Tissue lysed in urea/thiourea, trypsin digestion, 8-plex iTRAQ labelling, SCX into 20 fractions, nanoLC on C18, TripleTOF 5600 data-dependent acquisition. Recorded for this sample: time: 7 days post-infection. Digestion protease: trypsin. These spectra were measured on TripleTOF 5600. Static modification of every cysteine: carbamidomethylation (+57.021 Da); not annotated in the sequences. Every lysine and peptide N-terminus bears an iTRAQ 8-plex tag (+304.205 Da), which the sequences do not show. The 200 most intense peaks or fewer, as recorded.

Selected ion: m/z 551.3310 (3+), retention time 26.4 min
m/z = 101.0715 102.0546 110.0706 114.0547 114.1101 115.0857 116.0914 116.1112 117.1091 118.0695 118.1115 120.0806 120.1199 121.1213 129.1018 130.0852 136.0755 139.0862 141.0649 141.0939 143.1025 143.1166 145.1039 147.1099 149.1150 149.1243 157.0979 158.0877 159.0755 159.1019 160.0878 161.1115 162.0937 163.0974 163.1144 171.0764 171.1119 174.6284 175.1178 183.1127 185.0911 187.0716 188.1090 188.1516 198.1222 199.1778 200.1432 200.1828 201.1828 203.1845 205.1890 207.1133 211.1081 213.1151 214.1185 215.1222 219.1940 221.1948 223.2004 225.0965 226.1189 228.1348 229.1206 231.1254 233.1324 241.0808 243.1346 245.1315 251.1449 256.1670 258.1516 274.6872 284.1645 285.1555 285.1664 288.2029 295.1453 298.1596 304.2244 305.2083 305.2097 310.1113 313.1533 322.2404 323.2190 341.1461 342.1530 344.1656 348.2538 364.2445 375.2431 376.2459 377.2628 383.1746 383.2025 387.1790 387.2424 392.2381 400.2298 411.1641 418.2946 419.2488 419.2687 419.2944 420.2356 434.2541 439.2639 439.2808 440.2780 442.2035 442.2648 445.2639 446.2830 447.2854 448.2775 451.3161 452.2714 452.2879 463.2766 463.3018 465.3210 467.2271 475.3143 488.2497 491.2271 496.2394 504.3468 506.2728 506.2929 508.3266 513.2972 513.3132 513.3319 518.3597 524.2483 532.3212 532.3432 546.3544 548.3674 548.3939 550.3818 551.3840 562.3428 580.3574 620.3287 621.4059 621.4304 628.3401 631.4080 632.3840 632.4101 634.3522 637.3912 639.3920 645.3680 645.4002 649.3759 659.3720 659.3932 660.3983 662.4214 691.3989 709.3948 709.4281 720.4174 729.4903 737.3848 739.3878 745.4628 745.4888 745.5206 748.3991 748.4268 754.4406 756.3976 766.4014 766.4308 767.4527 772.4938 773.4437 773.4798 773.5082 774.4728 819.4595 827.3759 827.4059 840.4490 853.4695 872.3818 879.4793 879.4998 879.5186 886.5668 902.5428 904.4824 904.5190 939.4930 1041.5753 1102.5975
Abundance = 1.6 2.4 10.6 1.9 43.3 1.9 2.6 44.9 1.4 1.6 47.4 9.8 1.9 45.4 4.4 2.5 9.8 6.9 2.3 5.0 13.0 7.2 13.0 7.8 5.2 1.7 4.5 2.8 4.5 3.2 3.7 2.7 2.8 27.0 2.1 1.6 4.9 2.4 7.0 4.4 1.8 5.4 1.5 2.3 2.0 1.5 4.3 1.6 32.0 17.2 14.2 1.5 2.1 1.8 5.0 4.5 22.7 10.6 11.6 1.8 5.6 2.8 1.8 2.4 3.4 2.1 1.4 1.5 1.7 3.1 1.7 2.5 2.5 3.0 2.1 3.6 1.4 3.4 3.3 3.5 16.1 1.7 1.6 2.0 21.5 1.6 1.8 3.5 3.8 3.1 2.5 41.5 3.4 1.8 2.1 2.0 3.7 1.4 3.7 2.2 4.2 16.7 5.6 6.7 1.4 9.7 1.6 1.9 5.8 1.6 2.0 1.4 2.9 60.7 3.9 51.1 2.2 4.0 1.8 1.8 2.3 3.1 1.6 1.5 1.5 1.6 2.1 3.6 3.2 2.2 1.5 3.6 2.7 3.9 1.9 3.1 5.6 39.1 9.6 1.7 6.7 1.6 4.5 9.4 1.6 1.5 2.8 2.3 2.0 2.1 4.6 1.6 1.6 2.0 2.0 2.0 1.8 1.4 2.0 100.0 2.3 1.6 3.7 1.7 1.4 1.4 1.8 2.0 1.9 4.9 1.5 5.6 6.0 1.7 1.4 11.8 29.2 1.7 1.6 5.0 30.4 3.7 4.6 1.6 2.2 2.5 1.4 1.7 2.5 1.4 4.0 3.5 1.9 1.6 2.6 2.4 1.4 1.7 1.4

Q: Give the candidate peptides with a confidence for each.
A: AAVNLLGEEK, probability 99%

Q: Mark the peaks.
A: 102.05 imm(E), 114.11 tag reporter, 116.11 tag reporter, 117.11 tag reporter, 118.11 tag reporter, 120.12 tag reporter, 121.12 tag reporter, 143.12 internal-AV-CO, 159.08 internal-GE-CO, 171.11 internal-AV, 187.07 internal-GE, 214.12 internal-VN, 228.13 internal-NL, 285.16 internal-AVN, 305.21 intact tag, 348.25 a1, 376.25 b1, 419.29 a2, 447.29 b2, 451.32 y1, 518.36 a3, 546.35 b3, 562.34 y2-H2O, 580.36 y2, 660.40 b4, 691.40 y3-H2O, 709.39 y3, 745.49 a5, 748.43 y4-H2O, 766.43 y4, 773.48 b5, 879.50 y5, 886.57 b6

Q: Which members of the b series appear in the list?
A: b1, b2, b3, b4, b5 and b6.